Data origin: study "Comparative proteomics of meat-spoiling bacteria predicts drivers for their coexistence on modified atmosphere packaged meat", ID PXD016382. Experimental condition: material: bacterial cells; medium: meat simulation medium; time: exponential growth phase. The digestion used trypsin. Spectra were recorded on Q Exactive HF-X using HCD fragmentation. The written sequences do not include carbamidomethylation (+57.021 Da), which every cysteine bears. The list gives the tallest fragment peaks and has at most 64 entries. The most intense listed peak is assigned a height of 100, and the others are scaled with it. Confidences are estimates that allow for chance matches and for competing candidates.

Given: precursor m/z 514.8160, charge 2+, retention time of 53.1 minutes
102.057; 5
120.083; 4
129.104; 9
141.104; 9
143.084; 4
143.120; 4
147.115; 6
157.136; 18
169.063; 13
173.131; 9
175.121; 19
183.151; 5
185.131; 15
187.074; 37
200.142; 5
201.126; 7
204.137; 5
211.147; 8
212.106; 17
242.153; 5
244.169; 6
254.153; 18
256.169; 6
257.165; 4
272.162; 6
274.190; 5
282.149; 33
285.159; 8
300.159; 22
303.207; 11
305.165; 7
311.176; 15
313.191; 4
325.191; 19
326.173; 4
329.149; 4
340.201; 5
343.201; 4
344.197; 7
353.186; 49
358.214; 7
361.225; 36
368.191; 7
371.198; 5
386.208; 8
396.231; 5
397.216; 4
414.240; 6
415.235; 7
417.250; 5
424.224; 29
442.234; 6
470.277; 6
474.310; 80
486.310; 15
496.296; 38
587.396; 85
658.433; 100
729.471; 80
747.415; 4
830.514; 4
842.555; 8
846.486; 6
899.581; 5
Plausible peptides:
- EGLAAIISVR (99%)
Elemental formula: C45H81N13O14 | Theoretical neutral mass: 1027.6026 Da | Precursor mass error: +14.4 ppm | Bonds covered: 9 of 9 | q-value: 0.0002 | Observed mass: 1027.617 Da | Order taken from the database: none
Ions assigned:
175.121 y1 +R
274.190 y2 +V
361.225 y3 +S
474.310 y4 +I
587.396 y5 +I
658.433 y6 +A
729.471 y7 +A
842.555 y8 +L
899.581 y9 +G
187.074 b2 +EG
300.159 b3 +L
371.198 b4 +A
442.234 b5 +A
257.165 y2-NH3
344.197 y3-NH3
169.063 b2-H2O
282.149 b3-H2O
353.186 b4-H2O
424.224 b5-H2O
102.057 a1
272.162 a3
343.201 a4
414.240 a5
143.084 AA internal
157.136 LA-CO internal
173.131 IS-CO internal
185.131 LA internal
201.126 IS internal
242.153 GLA internal
256.169 LAA internal
313.191 GLAA internal